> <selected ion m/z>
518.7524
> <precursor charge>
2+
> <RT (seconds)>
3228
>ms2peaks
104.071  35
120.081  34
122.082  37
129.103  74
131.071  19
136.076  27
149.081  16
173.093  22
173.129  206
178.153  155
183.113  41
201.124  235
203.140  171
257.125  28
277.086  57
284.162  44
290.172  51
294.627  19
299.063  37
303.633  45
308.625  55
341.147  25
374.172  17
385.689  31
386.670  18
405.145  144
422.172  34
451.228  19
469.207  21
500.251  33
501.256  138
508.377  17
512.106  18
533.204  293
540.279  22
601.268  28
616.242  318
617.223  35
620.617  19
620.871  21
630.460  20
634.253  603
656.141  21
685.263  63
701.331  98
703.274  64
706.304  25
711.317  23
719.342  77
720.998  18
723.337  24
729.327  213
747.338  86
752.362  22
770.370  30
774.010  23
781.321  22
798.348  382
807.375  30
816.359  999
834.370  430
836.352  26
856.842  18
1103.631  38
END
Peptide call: M(+15.99)EQQTLSIA
Probability: 50%
Could also be: M(+15.99)EQQTISIA, 50%
Neutral mass: 1035.490 Da
Fragment matches for the leading candidate: 173.129 -> internal-LS-CO; 183.113 -> internal-LS-H2O; 201.124 -> internal-LS; 203.140 -> y2+; 257.125 -> internal-QQ; 277.086 -> b2+; 290.172 -> y3+; 341.147 -> b3-CH4SO+; 405.145 -> b3+; 469.207 -> b4-CH4SO+; 533.204 -> b4+; 616.242 -> b5-H2O+; 617.223 -> b5-NH3+; 634.253 -> b5+; 719.342 -> a6+; 729.327 -> b6-H2O+; 747.338 -> b6+; 770.370 -> b7-CH4SO+; 816.359 -> b7-H2O+; 834.370 -> b7+

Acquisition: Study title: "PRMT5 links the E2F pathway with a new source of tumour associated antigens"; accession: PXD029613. The sample material stems from Homo sapiens. Recorded for this sample: strain: HCT116; material: colon cancer cells. No enzymatic digestion preceded the measurement of these peptides. Mass spectrometer: Orbitrap Fusion Lumos.